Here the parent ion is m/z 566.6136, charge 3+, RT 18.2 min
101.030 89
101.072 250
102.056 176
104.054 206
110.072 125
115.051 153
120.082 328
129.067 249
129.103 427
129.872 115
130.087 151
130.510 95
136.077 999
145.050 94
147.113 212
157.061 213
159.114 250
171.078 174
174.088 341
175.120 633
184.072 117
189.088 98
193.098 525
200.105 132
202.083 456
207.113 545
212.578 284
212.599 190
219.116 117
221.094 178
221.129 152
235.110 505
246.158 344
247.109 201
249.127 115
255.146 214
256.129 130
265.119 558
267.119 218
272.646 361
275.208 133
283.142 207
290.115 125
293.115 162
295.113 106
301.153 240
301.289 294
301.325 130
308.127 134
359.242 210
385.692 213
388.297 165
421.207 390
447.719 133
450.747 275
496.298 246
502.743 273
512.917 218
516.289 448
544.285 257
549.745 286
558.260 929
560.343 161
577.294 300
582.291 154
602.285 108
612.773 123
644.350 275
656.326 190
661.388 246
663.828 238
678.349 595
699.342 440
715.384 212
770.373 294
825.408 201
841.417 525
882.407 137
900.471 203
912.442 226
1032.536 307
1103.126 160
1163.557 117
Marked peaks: 101.072 immonium Q, 104.054 immonium M, 129.103 y1-H2O, 130.087 y1-NH3, 136.077 immonium Y, 147.113 y1, 174.088 a2, 184.072 b2-H2O, 202.083 b2, 275.208 y2, 283.142 b3-H2O, 301.153 b3, 388.297 y3, 421.207 int(SVAY), 450.747 y8-NH3++, 560.343 y5, 582.291 y10++, 661.388 y6, 663.828 y11++, 699.342 y12++, 900.471 y8-NH3, 1032.536 y9
Best hit: NSVAYMDQQTGN(deam)LKK
Confidence: 0.98
Molecular formula: C71H116N20O26S
Calculated mass: 1696.8090 Da
Precursor mass error: +5.8 ppm
Matched intensity: 29%

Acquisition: The sample was prepared from Homo sapiens. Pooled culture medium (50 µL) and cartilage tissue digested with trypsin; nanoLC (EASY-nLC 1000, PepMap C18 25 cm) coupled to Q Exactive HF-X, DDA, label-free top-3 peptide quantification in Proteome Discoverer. Experimental condition: material: explant culture medium; clinical group: normal (Collins grade 0-1); treatment: no treatment; time: pooled medium days 3-21; medium: low-glucose phenol red-free DMEM. The proteins had been digested by trypsin. Peptides were fragmented with HCD and the spectra were recorded on Q Exactive HF-X.